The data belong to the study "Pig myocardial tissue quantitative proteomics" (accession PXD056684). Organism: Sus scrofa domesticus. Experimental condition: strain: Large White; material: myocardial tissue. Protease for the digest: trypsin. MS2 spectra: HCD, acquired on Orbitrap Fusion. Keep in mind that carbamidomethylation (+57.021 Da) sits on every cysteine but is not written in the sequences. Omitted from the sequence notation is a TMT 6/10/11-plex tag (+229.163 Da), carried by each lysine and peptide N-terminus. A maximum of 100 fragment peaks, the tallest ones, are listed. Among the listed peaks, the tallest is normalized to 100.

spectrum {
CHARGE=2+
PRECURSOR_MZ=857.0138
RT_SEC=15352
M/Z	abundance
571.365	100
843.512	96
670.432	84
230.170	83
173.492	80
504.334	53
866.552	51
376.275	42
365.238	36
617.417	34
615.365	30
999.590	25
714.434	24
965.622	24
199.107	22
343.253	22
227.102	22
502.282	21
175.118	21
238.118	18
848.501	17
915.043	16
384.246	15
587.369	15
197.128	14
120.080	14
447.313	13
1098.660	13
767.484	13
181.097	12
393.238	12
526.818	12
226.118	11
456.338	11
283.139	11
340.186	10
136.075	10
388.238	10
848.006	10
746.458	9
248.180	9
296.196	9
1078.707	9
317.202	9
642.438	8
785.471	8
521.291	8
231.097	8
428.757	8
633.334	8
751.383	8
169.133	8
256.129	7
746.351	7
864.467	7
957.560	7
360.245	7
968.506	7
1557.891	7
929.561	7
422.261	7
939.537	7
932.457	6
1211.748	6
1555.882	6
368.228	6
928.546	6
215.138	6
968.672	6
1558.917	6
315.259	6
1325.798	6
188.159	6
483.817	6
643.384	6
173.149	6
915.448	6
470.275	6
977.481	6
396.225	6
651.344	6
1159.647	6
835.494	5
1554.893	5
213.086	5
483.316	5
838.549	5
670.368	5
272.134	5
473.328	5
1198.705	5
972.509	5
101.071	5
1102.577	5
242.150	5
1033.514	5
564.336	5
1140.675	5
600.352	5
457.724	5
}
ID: SANLVAATLGAILNR
Conf.: almost certain
Mods: only the fixed ones
Backbone bonds with an ion: 10 of 14
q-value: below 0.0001
Precursor neutral mass: 1712.013 Da
Order not fixed by the main ion series: A7-T8, G10-A11, I12-N14
What each peak is: 175.118 = y1, 643.384 = y6, 999.590 = y10, 1098.660 = y11, 1211.748 = y12, 1325.798 = y13, 317.202 = b1, 388.238 = b2, 502.282 = b3, 615.365 = b4, 714.434 = b5, 785.471 = b6, 957.560 = b8, 1198.705 = b11, 272.134 = y2-NH3, 939.537 = b8-H2O, 360.245 = a2, 587.369 = a4, 929.561 = a8, 848.006 = prec-H2O++, 848.501 = prec-NH3++, 230.170 = whole tag